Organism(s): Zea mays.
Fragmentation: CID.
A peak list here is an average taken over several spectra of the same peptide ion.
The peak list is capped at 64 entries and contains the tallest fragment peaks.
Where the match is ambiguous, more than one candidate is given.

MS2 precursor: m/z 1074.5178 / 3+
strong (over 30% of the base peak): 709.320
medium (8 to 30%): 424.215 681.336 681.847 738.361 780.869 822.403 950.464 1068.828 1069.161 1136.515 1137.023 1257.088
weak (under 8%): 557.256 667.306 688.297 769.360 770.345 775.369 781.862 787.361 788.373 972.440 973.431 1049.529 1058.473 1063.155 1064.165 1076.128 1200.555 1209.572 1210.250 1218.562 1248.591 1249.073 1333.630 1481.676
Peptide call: TVNNQMVNATLM[Oxidation]NIADNPTNVQLPGMYNK (90%)
Mods: oxidation on M12 | Elemental formula: C135H221N39O46S3 | Theoretical neutral mass: 3220.5315 Da | Residues the ladder does not order: T1-Q5, N8-A9, T10-D16, P18-N20, P24-M26, Y27-K29
Annotation:
- 424.22: y3
- 557.26: b5
- 681.34: y12++
- 681.85: y12++ isotope
- 688.30: b6
- 709.32: y6
- 738.36: y13++
- 769.36: b7-H2O
- 770.35: b7-NH3
- 787.36: b7
- 822.40: y7
- 950.46: y8
- 972.44: b9
- 973.43: b9 isotope
- 1049.53: y9
- 1068.83: precursor-NH3+++
- 1069.16: precursor-NH3+++ isotope
- 1209.57: y22-NH3++